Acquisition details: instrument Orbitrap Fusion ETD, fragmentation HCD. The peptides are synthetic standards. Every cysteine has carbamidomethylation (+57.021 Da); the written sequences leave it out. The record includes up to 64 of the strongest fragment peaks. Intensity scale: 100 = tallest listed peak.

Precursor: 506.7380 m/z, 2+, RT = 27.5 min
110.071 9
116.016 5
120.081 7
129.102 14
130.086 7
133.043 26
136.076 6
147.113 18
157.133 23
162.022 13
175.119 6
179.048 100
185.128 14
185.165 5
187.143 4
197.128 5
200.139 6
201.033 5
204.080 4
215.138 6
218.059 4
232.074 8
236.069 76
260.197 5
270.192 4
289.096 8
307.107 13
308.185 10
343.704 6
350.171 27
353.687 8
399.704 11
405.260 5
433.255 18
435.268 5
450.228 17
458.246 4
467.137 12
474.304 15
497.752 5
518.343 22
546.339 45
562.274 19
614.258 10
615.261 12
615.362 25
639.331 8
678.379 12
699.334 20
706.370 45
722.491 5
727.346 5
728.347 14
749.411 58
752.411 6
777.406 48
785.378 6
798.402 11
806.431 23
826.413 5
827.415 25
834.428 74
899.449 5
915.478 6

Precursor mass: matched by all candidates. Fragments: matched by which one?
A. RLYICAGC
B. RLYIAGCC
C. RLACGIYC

Answer A: RLYICAGC.

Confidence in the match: 0.99
Peak labels: imm C(cam) (133.043), imm Y (136.076), y1 (179.048), internal CA-CO (204.080), y2-H2O (218.059), internal CA (232.074), y2 (236.069), b2 (270.192), y3-H2O (289.096), y3 (307.107), b5(2+) (353.687), a3 (405.260), b3 (433.255), y4 (467.137), a4 (518.343), b4 (546.339), a5 (678.379), b5 (706.370), a6 (749.411), b6 (777.406), a7 (806.431), b7 (834.428)